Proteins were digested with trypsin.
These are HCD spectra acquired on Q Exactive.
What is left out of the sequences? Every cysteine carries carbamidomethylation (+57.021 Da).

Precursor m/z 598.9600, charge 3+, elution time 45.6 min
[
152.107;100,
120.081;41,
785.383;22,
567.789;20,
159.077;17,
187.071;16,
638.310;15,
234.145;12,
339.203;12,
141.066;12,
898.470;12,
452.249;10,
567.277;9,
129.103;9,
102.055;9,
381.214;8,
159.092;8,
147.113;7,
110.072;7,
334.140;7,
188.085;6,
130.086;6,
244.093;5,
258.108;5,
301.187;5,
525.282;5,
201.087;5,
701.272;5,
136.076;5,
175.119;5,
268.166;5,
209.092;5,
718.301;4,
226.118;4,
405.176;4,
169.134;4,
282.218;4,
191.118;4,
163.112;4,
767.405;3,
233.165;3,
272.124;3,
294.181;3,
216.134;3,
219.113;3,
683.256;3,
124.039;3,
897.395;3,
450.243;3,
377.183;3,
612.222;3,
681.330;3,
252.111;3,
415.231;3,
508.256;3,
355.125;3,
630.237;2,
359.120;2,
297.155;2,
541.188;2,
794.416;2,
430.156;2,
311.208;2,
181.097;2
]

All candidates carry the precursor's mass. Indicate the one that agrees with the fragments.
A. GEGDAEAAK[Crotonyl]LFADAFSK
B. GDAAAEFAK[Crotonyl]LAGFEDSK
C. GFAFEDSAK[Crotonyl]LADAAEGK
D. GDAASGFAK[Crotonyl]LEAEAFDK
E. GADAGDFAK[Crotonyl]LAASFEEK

A - GEGDAEAAK[Crotonyl]LFADAFSK.

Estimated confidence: 0.90
Interpreted peaks: 147.113 is y1; 234.145 is y2; 381.214 is y3; 452.249 is y4; 567.277 is y5; 638.310 is y6; 785.383 is y7; 898.470 is y8; 187.071 is b2; 244.093 is b3; 359.120 is b4; 430.156 is b5; 630.237 is b7; 701.272 is b8; 897.395 is b9; 129.103 is y1-H2O; 130.086 is y1-NH3; 216.134 is y2-H2O; 541.188 is b6-H2O; 612.222 is b7-H2O; 683.256 is b8-H2O; 159.077 is a2; 191.118 is int. FA-CO; 201.087 is int. AE; 219.113 is int. FA; 258.108 is int. ADA; 268.166 is int. AK[Crotonyl]; 272.124 is int. AEA; 334.140 is int. FAD; 339.203 is int. AAK[Crotonyl]; 405.176 is int. FADA; 102.055 is Imm-E; 120.081 is Imm-F